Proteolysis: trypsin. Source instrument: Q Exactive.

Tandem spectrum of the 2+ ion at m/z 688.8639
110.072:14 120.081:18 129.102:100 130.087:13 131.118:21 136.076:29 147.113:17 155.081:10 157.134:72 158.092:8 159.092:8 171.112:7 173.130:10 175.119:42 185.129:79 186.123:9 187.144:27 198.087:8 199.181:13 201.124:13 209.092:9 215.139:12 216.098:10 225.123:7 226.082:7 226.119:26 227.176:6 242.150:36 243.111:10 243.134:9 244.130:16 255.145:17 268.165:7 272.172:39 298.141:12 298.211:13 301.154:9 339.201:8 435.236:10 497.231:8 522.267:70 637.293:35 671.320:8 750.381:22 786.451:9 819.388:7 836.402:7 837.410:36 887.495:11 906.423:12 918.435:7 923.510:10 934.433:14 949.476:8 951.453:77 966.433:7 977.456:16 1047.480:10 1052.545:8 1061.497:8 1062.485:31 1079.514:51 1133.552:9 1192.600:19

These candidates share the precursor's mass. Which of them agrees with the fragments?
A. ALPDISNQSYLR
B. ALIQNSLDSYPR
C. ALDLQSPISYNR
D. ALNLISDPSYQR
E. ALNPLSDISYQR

B, that is, ALIQNSLDSYPR. b and y ions that find a matching peak: 3 for A, 12 for B, 3 for C, 3 for D and 3 for E.

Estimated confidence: 0.99
Interpreted peaks:
175.12,y1
272.17,y2
435.24,y3
522.27,y4
637.29,y5
750.38,y6
837.41,y7
951.45,y8
1079.51,y9
1192.60,y10
185.13,b2
298.21,b3
158.09,y1-NH3
255.15,y2-NH3
934.43,y8-NH3
1061.50,y9-H2O
1062.49,y9-NH3
157.13,a2
173.13,int(SL-CO)
199.18,int(LI-CO)
201.12,int(SL)
227.18,int(LI)
242.15,int(IQ)
243.11,int(QN)
136.08,imm(Y)